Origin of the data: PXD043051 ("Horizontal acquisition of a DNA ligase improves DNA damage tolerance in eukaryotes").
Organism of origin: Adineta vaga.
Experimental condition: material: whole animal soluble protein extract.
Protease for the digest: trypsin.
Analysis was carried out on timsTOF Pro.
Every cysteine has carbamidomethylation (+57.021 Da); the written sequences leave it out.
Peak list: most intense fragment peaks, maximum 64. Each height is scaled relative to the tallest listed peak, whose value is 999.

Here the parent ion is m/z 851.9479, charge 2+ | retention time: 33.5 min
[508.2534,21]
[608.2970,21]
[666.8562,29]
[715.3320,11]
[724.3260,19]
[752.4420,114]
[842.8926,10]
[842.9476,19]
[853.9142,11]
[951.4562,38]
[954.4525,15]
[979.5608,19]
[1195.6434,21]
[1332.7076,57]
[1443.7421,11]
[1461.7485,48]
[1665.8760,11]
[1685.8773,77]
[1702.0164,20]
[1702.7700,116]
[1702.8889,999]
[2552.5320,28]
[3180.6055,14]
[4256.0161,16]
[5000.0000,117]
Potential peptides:
1. IQEHTDQVPVGNIPR | 90%
Calculated mass: 1701.8798 Da; Intensity explained: 75%; Cleavages seen: 5 of 14; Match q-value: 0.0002
Fragment ions: {"y7": 752.44, "y9": 979.56, "y11": 1195.64, "y12": 1332.71, "y12++": 666.86, "y13": 1461.75, "b4": 508.25, "b6": 724.33, "b8": 951.46, "y13-H2O": 1443.74, "parent-H2O++": 842.95, "parent": 1702.89}